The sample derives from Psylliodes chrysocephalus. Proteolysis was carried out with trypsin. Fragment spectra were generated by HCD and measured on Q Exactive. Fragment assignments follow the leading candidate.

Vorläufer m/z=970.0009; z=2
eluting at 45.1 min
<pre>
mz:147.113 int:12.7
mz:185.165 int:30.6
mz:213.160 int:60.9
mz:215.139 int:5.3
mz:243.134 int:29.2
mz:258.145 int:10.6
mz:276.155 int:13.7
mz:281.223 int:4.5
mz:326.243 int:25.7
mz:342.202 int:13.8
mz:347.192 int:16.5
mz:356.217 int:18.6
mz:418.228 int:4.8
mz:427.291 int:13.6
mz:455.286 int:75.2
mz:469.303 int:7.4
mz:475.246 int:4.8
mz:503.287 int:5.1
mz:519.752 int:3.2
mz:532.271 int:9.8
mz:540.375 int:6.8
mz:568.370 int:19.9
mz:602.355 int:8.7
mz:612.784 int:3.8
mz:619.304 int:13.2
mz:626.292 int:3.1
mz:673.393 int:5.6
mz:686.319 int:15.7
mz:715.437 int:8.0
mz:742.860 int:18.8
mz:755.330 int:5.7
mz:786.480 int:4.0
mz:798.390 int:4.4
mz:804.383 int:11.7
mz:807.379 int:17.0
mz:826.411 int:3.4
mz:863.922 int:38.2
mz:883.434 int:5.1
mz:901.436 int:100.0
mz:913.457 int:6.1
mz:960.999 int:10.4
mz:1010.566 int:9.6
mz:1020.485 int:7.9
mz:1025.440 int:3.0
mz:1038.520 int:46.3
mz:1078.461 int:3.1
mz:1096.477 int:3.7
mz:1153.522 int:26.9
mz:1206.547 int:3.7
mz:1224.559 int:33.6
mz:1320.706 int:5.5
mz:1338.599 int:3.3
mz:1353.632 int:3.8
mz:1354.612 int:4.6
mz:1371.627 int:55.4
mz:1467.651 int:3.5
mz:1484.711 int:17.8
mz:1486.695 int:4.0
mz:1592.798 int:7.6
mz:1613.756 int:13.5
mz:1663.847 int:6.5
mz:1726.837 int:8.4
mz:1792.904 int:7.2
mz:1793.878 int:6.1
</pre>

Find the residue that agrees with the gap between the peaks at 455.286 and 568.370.
A difference of 113.084 is observed; it matches leucine or isoleucine (L/I), residue mass 113.084.

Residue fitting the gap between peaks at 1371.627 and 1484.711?
The gap is 113.084, which matches leucine or isoleucine (L/I), residue mass 113.084.

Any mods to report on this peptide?
The answer is no.

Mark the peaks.
y1 = 147.11 | y2 = 276.16 | y3 = 347.19 | y4 = 418.23 | y5 = 475.25 | y6 = 532.27 | y7 = 619.30 | y9 = 804.38 | y10 = 901.44 | y11 2+ = 519.75 | y12 = 1153.52 | y13 = 1224.56 | y13 2+ = 612.78 | y14 = 1371.63 | y14 2+ = 686.32 | y15 = 1484.71 | y15 2+ = 742.86 | y16 = 1613.76 | y16 2+ = 807.38 | y17 = 1726.84 | y17 2+ = 863.92 | y18 2+ = 913.46 | b2 = 213.16 | b3 = 326.24 | b4 = 455.29 | b5 = 568.37 | b6 = 715.44 | b7 = 786.48 | b16 = 1592.80 | b17 = 1663.85 | y2-H2O = 258.15 | y10-H2O = 883.43 | y11-H2O = 1020.49 | y13-H2O = 1206.55 | y14-NH3 = 1354.61 | a2 = 185.17 | a4 = 427.29 | a5 = 540.38 | parent-H2O 2+ = 961.00 | internal IE-CO = 215.14 | internal IE = 243.13 | internal VIE = 342.20 | internal IEI = 356.22 | internal IEIF = 503.29

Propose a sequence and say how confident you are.
  LVIEIFADHPGQSGGAAEK: secure, 99%